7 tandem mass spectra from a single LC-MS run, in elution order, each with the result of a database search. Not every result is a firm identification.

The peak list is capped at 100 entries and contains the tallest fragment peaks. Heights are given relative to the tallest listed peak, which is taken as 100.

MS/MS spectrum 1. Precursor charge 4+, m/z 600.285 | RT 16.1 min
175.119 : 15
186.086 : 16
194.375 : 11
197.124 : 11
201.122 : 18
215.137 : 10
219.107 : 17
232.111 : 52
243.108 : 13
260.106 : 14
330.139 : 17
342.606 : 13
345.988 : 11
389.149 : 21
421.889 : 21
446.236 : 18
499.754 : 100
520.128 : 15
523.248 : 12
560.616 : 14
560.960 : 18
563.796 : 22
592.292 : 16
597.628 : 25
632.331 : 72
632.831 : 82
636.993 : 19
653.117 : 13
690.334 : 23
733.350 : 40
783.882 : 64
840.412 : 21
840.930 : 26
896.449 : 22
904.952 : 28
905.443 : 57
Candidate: SGGQC[Carbamidomethyl]VELTSDHKPSRPDEAAR with an M+1 precursor (0.90)
Formula: C96H157N33O37S; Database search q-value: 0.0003
Peak annotations: 499.754 is y9 2+; 632.831 is y11 2+ isotope; 632.331 is y11 2+; 783.882 is y14 2+; 232.111 is C[Carbamidomethyl]V-CO internal; 733.350 is y13 2+; 904.952 is y16 2+; 563.796 is y10 2+; 896.449 is y16-NH3 2+; 421.889 is y11 3+; 840.412 is y15 2+; 389.149 is C[Carbamidomethyl]VE internal; 446.236 is y4; 330.139 is b4; 186.086 is GQ internal; 175.119 is y1; 260.106 is C[Carbamidomethyl]V internal; 560.616 is y15 3+; 243.108 is GGQ internal; 215.137 is LT internal

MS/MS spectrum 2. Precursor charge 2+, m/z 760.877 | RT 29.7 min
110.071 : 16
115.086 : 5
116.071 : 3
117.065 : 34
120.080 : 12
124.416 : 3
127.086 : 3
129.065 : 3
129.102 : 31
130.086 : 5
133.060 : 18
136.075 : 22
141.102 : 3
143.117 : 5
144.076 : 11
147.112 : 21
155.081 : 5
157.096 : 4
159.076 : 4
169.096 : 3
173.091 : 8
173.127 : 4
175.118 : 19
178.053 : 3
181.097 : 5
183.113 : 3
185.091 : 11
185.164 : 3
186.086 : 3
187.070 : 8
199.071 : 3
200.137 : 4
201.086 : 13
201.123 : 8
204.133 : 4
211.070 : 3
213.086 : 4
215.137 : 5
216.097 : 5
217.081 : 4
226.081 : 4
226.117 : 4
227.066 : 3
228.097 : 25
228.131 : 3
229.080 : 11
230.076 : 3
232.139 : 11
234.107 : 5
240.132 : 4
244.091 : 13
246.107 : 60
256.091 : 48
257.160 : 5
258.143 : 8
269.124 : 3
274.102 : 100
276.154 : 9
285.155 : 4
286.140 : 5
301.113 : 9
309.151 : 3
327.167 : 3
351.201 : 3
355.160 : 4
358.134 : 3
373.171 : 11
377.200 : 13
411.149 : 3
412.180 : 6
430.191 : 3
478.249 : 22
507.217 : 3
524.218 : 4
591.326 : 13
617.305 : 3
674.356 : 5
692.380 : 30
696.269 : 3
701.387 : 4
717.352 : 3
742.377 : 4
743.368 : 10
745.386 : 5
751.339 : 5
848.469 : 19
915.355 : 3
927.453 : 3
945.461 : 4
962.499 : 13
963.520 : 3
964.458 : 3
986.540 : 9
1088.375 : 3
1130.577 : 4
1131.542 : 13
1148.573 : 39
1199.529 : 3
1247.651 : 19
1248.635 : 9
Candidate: [Carbamidomethyl]-SEVGENGVTLTTEK (0.40); else SE[Carbamidomethyl]VGENGVTLTTEK (0.35); else other (0.25)
The peaks do not settle the modification site.
Peak annotations (best match): 274.102 is b2; 246.107 is a2; 256.091 is b2-H2O; 1148.573 is y11; 117.065 is a1; 129.102 is y1-H2O; 692.380 is y6; 478.249 is y4; 147.112 is y1; 1247.651 is y12; 848.469 is y8; 591.326 is y5; 1131.542 is y11-NH3; 377.200 is y3; 962.499 is y9; 244.091 is EN internal; 373.171 is b3; 301.113 is GEN internal; 276.154 is y2; 187.070 is GE internal; 201.123 is VT internal; 258.143 is y2-H2O; 412.180 is b4-H2O; 215.137 is TL internal; 286.140 is EVG internal; 130.086 is y1-NH3; 216.097 is EN-CO internal; 157.096 is VG internal; 355.160 is b3-H2O; 159.076 is GE-CO internal; 173.127 is VT-CO internal; 226.081 is EN-H2O internal; 430.191 is b4; 358.134 is GENG internal; 183.113 is VT-H2O internal

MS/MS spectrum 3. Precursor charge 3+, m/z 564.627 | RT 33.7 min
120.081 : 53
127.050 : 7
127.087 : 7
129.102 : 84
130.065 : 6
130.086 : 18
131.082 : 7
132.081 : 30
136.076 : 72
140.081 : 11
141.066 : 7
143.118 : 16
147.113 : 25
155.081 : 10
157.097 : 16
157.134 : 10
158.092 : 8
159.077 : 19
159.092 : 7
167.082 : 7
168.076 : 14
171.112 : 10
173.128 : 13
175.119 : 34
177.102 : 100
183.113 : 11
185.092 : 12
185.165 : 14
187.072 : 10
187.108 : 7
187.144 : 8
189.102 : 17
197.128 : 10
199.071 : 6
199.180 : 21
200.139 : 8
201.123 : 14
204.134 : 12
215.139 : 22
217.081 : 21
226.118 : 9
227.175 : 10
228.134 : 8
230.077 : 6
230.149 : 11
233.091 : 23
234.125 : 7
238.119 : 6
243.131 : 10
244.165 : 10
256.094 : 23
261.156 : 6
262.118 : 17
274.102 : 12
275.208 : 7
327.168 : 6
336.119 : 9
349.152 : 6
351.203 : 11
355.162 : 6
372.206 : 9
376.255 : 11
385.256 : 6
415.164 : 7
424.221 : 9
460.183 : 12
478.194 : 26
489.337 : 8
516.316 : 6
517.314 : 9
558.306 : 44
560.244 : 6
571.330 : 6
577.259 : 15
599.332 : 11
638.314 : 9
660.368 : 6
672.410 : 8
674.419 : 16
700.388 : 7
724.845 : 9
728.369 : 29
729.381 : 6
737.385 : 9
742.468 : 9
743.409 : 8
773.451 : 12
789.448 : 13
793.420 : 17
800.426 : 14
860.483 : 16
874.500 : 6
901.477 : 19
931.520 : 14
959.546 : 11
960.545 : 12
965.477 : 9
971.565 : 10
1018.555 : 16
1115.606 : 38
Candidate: [Carbamidomethyl]-FGSEVPSAADNALTKK (0.70); else other (0.30)
Peak annotations: 177.102 is a1; 129.102 is y1-H2O; 120.081 is imm(F); 558.306 is y11 2+; 1115.606 is y11; 478.194 is b4; 147.113 is y1; 256.094 is GSE-H2O internal; 130.086 is y1-NH3; 262.118 is b2; 674.419 is y6; 1018.555 is y10; 860.483 is y8; 577.259 is b5; 931.520 is y9; 789.448 is y7; 274.102 is GSE internal; 460.183 is b4-H2O; 376.255 is y3; 599.332 is y12-NH3 2+; 489.337 is y4; 275.208 is y2; 234.125 is a2; 349.152 is b3; 327.168 is PSAA internal

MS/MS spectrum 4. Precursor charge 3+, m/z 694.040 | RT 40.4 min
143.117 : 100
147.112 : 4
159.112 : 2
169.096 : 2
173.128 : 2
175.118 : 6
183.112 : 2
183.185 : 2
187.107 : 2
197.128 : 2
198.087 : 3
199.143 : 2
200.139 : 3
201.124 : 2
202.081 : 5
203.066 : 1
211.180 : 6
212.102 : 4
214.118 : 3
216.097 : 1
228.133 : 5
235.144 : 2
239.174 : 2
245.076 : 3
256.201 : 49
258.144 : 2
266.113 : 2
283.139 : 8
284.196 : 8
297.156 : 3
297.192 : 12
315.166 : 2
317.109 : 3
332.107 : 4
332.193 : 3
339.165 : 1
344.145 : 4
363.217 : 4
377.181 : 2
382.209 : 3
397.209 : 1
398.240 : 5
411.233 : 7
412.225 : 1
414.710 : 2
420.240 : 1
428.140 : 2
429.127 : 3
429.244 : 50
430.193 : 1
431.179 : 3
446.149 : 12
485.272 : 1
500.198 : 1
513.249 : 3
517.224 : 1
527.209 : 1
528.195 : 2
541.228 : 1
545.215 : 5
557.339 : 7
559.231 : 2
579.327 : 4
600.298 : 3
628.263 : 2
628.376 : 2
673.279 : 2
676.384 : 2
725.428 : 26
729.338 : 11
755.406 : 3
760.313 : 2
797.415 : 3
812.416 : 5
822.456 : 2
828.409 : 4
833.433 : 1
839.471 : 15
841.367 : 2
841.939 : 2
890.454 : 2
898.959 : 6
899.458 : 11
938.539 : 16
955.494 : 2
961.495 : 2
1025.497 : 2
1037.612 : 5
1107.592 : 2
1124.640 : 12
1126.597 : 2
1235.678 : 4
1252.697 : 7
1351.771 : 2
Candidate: [Carbamidomethyl]-IINSDEVQSVVNPAKPGQK (0.85); else other (0.15)
Formula: C89H150N26O31; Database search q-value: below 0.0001
Peak annotations: 143.117 is a1; 429.244 is y4; 256.201 is a2; 725.428 is y7; 938.539 is y9; 839.471 is y8; 446.149 is NSDE internal; 1124.640 is y11; 297.192 is PAK internal; 729.338 is b6; 899.458 is y17 2+ isotope; 284.196 is b2; 283.139 is NPA internal; 1252.697 is y12; 557.339 is y5; 411.233 is y4-H2O; 898.959 is y17 2+; 228.133 is IN internal; 202.081 is NS internal; 398.240 is b3; 1037.612 is y10; 828.409 is b7; 363.217 is y7 2+; 332.107 is SDE internal; 579.327 is PAKPGQ internal; 212.102 is NP internal; 147.112 is y1; 344.145 is DEV internal; 1235.678 is y12-NH3; 198.087 is QS-H2O internal; 245.076 is DE internal; 200.139 is AK internal; 600.298 is b5; 317.109 is NSD internal; 214.118 is VN internal; 332.193 is y3; 431.179 is SDEV internal; 382.209 is VNPA internal; 676.384 is y13 2+; 890.454 is y17-NH3 2+; 187.107 is SV internal; 258.144 is y2-NH3; 628.376 is y6; 1025.497 is b9-H2O; 315.166 is y3-NH3; 169.096 is PA internal; 841.939 is y16 2+; 1351.771 is y13; 955.494 is y18 2+; 159.112 is SV-CO internal; 199.143 is VV internal; 216.097 is QS internal; 420.240 is y8 2+; 430.193 is INSD internal; 833.433 is y16-NH3 2+; 485.272 is b4; 203.066 is SD internal

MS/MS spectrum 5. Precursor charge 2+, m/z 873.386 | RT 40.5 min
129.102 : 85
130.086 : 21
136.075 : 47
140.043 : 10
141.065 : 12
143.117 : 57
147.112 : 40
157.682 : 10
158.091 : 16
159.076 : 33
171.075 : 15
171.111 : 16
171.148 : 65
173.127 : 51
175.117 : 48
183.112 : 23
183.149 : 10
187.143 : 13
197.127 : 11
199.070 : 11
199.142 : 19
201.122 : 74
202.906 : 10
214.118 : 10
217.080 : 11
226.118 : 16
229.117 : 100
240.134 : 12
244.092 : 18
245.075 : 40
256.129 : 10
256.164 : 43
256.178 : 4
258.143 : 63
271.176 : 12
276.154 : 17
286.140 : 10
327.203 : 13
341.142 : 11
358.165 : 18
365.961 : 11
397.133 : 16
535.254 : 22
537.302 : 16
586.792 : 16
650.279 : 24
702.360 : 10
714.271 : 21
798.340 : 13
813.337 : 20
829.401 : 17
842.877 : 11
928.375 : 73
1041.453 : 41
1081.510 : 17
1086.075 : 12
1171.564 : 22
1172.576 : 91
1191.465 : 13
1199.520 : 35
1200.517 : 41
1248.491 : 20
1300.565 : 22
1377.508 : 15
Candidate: LDESTGTIDYDQMEK with an M+1 precursor (0.99)
Formula: C72H113N17O31S; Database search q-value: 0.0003
Peak annotations: 229.117 is b2; 129.102 is y1-H2O; 201.122 is a2; 928.375 is y7; 258.143 is y2-H2O; 136.075 is imm(Y); 1200.517 is y10 isotope; 1041.453 is y8; 147.112 is y1; 1199.520 is y10; 650.279 is y5; 1300.565 is y11; 535.254 is y4; 130.086 is y1-NH3; 813.337 is y6; 358.165 is b3; 276.154 is y2

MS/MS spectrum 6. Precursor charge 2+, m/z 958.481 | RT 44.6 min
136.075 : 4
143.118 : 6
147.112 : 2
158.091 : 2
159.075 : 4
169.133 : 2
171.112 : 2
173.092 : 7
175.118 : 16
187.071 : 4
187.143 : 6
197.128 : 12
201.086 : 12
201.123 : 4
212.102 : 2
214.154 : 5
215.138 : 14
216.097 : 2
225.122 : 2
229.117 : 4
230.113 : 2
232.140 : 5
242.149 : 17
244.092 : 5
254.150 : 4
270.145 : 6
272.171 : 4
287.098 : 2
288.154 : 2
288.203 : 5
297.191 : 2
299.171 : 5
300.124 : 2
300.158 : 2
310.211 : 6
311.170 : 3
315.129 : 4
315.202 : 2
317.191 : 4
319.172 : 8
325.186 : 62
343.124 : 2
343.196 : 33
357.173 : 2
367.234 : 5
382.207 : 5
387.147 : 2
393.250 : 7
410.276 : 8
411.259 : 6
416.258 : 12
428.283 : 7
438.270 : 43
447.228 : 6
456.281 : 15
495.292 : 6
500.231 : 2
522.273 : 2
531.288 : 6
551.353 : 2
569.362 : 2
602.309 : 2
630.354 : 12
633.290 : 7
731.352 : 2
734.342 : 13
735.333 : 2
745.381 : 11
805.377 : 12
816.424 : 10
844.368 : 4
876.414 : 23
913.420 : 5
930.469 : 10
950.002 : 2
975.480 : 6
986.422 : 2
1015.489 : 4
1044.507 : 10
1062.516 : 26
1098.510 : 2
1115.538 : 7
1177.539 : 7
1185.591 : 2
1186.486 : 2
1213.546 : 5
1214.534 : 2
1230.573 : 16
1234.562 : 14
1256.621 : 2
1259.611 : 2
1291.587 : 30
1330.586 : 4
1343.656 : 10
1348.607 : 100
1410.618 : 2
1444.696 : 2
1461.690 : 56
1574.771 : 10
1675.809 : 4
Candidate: SSIVDASAGIALNDNFH[Carbamidomethyl]K (0.35); else other (0.65)
Peak annotations: 876.414 is b17-H2O 2+; 1343.656 is y12; 270.145 is b3-H2O; 1015.489 is y8; 602.309 is y4; 731.352 is b8; 288.154 is b3; 1185.591 is y10; 1256.621 is y11; 147.112 is y1

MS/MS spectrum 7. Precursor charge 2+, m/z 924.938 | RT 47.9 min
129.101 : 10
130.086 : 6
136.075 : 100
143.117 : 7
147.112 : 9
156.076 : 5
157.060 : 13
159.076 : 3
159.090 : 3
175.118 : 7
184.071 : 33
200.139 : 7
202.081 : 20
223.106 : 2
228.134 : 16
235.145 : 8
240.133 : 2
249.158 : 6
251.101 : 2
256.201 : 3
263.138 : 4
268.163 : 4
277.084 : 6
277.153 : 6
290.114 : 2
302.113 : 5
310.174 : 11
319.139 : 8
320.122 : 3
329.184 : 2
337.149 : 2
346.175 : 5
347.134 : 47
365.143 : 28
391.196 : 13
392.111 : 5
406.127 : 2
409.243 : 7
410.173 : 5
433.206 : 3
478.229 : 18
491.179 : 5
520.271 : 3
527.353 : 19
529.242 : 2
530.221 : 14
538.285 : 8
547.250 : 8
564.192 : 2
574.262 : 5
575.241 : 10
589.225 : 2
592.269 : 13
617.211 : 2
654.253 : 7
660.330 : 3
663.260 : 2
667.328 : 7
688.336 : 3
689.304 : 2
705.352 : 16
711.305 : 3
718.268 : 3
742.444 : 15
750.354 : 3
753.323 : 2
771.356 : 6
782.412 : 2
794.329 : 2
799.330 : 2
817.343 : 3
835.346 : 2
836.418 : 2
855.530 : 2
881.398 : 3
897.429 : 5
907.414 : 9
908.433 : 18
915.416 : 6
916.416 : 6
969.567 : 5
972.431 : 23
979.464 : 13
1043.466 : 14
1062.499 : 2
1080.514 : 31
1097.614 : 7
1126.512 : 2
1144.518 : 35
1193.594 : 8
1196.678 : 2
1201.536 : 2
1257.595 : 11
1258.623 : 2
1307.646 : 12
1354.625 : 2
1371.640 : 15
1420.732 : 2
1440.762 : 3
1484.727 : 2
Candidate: [Carbamidomethyl]-GSYLNITAGTM[Oxidation]EEVYK (0.65); else other (0.35)
Peak annotations: 136.075 is imm(Y); 347.134 is b3-H2O; 1144.518 is y10; 184.071 is b2-H2O; 1080.514 is y10-CH4SO; 365.143 is b3; 972.431 is y8; 202.081 is b2; 908.433 is y8-CH4SO; 478.229 is b4; 705.352 is b6; 228.134 is LN internal; 1371.640 is y12; 1043.466 is y9; 391.196 is YLN internal; 592.269 is b5; 979.464 is y9-CH4SO; 1307.646 is y12-CH4SO; 1257.595 is y11; 310.174 is y2; 575.241 is b5-NH3; 129.101 is y1-H2O; 147.112 is y1; 1193.594 is y11-CH4SO; 538.285 is y4; 235.145 is VY-CO internal; 409.243 is y3; 200.139 is LN-CO internal; 667.328 is y5; 277.153 is YL internal; 916.416 is precursor-NH3 2+; 277.084 is M[Oxidation]E internal; 130.086 is y1-NH3; 249.158 is YL-CO internal; 915.416 is y7; 574.262 is b5-H2O; 263.138 is VY internal; 159.076 is GT internal; 520.271 is y4-H2O; 1484.727 is y13; 223.106 is SY-CO internal; 1420.732 is y13-CH4SO; 337.149 is a3; 406.127 is M[Oxidation]EE internal; 1126.512 is y10-H2O; 251.101 is SY internal; 1354.625 is y12-NH3

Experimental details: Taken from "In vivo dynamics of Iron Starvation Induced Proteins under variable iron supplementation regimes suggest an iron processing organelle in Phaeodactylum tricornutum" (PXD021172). organism=Phaeodactylum tricornutum. Cells grown in Mf medium, then 3 days iron-deficient ± 1 µM Ga(III)-DFCH; sonication with digitonin, acetone precipitation, trypsin digestion, ZipTip desalting; nanoLC C18 50 cm, 2 h gradient, Q Exactive Plus, HCD Top20 DDA. Proteins were proteolysed with trypsin. MS used: Q Exactive Plus.